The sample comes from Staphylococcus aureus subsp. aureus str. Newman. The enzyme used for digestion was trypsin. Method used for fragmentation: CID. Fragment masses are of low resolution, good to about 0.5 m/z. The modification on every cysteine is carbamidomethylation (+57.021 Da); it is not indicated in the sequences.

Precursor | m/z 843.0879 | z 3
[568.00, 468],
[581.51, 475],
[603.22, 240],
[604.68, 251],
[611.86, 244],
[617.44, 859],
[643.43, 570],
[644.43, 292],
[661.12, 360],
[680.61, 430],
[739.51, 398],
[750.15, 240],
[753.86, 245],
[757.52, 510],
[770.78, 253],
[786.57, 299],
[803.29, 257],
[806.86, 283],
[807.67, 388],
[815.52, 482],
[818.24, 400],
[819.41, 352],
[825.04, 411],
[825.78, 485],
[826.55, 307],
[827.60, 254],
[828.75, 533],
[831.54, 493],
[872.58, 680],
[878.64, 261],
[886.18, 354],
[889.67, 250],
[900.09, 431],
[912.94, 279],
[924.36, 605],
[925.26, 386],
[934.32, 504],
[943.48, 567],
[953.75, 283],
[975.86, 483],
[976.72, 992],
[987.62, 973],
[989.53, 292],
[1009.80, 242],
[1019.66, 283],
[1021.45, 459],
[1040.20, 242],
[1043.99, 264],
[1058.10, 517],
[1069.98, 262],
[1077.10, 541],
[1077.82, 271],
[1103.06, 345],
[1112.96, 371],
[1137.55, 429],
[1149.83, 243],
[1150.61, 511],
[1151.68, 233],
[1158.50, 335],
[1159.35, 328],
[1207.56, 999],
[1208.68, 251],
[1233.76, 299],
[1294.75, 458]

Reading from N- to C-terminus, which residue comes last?
The residue is lysine (K).

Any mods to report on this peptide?
Yes, this peptide carries a heavy SILAC label on K23.

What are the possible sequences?
MLNHAMPILLVSGYDDPLGDYGK(+8.01)
Certainty: confident, 99%

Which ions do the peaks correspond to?
- 568.00: b10++
- 604.68: y11++
- 617.44: b11++
- 661.12: b12++
- 753.86: y14++
- 757.52: y7
- 828.75: b15++
- 872.58: y8
- 886.18: b16++
- 987.62: y9
- 1019.66: b19++
- 1077.10: b20++
- 1149.83: b21-H2O++
- 1150.61: y10
- 1151.68: y10 M+1
- 1207.56: y11
- 1208.68: y11 M+1
- 1233.76: b11
- 1294.75: y12